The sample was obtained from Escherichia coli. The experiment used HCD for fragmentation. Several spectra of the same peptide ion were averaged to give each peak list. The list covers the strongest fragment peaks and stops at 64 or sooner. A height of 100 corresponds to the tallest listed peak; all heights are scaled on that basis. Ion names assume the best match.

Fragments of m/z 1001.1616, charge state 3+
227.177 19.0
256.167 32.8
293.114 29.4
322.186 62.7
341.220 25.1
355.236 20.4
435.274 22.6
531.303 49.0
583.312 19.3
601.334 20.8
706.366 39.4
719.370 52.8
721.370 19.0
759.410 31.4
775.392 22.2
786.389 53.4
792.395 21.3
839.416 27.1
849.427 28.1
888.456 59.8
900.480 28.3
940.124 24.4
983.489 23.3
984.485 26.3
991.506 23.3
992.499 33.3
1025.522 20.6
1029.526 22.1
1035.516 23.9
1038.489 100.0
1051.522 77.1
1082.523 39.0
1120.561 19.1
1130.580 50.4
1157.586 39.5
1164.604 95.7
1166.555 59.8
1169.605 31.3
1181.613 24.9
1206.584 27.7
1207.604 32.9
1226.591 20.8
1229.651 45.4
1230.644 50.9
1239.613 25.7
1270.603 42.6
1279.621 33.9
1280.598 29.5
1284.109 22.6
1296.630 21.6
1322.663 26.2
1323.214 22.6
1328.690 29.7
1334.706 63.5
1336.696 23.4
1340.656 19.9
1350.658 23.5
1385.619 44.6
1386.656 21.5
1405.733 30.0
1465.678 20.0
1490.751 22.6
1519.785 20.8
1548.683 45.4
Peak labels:
  531.303 y4
  759.410 y6 +LD
  888.456 y7 +E
  1051.522 y8 +Y
  1164.604 y9 +L
  1334.706 y11 +GI
  1405.733 y12 +A
  1519.785 y13 +N
  1226.591 y21^2
  1284.109 y22^2 +N(+0.98)
  1340.656 y23^2 +L
  322.186 b3 +IAH
  435.274 b4 +L
  721.370 b7 +N(+0.98)GN
  849.427 b8 +Q
  1035.516 b9 +W
  1239.613 b11 +GF
  1296.630 b12 +G
  1279.621 b12-NH3
  1465.678 b13-NH3
  1169.605 b21-H2O^2
  355.236 internal AGIL
Hits:
#1 IAHLN(+0.98)GNQWGFGWNAGILYELDKNNR (high, 90%)
#2 IAHLNGN(+0.98)QWGFGWNAGILYELDKNNR (very low, 5%)
The doubt is over which residue is modified.
Modifications: deamidation on N5; Elemental formula: C136H197N39O39; Monoisotopic mass: 3000.4631 Da; Matched intensity: 37%; Order not fixed by the main ion series: I1-H3, G6-N7, G10-F11, G16-I17, L21-D22, K23-R26